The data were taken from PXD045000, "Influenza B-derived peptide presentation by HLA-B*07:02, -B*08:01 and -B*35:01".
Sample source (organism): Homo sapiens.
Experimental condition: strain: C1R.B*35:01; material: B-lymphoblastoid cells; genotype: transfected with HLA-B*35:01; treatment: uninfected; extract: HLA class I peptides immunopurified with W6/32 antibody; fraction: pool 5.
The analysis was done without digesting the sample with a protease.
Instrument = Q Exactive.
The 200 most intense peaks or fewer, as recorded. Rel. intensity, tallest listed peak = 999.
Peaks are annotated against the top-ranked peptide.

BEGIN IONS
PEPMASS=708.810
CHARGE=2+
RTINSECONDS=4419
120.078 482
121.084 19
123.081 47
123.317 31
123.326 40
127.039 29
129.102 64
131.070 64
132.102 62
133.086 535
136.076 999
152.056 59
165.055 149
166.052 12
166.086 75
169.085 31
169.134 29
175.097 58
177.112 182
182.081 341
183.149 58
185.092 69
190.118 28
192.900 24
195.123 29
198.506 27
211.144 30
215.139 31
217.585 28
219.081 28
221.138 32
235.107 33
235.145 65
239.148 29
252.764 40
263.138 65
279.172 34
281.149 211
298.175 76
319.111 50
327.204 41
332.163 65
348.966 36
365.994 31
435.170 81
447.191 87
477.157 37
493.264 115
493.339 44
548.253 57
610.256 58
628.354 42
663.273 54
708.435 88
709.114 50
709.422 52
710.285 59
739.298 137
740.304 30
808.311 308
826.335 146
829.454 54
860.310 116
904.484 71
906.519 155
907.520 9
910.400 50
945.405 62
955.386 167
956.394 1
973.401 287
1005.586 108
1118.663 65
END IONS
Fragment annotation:
136.076,imm Y
182.081,y1
219.081,b2
235.107,SF internal
263.138,y2-H2O
281.149,y2
332.163,b3
447.191,b4
610.256,b5
739.298,b6
740.304,b6 iso1
808.311,b7-H2O
826.335,b7
945.405,a8
955.386,b8-H2O
956.394,b8-H2O iso1
973.401,b8
Peptide call: M(ox)AIDYESFYVY
P(correct): 99%
Elemental formula: C67H89N11O21S | Share of listed intensity explained: 43% | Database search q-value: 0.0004 | Protein: DNA polymerase alpha subunit B (POLA2, Q14181) | Position in protein: 518-528 | Organism: Homo sapiens | Order taken from the database: M1-A2